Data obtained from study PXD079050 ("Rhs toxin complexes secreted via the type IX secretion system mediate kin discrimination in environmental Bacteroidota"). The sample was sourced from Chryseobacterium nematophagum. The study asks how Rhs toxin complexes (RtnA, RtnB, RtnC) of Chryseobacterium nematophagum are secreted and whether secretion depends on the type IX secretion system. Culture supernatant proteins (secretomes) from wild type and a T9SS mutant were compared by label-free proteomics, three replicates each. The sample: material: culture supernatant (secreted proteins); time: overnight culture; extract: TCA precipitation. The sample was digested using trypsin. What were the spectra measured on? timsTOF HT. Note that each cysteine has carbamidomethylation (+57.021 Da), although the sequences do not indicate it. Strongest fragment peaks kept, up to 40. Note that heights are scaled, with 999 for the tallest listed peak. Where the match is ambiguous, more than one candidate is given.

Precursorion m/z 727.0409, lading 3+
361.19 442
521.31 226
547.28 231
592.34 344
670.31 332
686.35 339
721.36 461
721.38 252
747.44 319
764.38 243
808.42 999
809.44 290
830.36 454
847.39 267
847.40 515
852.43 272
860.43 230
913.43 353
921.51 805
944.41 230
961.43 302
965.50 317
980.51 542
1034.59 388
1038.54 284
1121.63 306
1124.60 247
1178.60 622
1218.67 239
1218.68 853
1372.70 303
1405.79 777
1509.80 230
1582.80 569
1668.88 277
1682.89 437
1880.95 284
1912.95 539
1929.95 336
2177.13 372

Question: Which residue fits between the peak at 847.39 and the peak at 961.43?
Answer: The separation is 114.04, consistent with asparagine (N) at residue mass 114.04.

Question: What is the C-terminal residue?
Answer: Lysine (K)

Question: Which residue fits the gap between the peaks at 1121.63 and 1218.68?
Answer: With a residue mass of 97.05, proline (P) matches the gap of 97.05.

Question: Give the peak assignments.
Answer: 521.31 y4 | 592.34 y5 | 721.38 y6 | 808.42 y7 | 921.51 y8 | 1034.59 y9 | 1121.63 y10 | 1218.68 y11 | 860.43 y16^2 | 361.19 b3 | 847.39 b8 | 961.43 b9 | 830.36 b8-NH3 | 944.41 b9-NH3 | 721.36 prec-NH3^3

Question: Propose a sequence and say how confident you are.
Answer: VFNVSDNANPSLISEAIFNK (0.99)

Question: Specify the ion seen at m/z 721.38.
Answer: mz=721.38; ion=y6; description=the last 6 residues (EAIFNK), charge 1+

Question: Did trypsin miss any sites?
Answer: None were missed.